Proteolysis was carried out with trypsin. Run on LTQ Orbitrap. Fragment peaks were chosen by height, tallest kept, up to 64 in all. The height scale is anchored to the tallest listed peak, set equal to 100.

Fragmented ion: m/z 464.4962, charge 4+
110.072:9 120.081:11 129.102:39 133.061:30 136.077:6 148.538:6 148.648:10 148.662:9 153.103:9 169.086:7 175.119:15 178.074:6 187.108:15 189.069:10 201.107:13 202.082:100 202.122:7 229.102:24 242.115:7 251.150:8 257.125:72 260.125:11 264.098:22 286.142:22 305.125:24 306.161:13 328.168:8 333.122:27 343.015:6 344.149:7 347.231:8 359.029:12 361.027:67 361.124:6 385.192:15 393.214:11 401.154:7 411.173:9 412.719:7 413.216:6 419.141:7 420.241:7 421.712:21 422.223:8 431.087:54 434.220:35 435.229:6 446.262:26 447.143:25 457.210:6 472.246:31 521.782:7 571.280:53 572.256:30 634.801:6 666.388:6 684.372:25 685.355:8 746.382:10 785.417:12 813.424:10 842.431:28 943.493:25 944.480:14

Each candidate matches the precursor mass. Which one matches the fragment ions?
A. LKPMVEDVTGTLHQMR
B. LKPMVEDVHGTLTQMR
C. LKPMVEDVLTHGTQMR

LKPMVEDVTGTLHQMR, labeled A. Matched b and y ions stand at 14 for A, 7 for B and 7 for C.

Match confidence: 99%
Explained peaks: y1 at 175.119, y2 at 306.161, y3 at 434.220, y4 at 571.280, y4(2+) at 286.142, y5 at 684.372, y6 at 785.417, y6(2+) at 393.214, y7 at 842.431, y7(2+) at 421.712, y8 at 943.493, y8(2+) at 472.246, y9(2+) at 521.782, b7 at 813.424, y7-H2O(2+) at 412.719, y7-NH3(2+) at 413.216, y11-H2O(2+) at 634.801, int(TGT-H2O) at 242.115, int(TGT) at 260.125, int(PMV) at 328.168, int(VED) at 344.149, immonium H at 110.072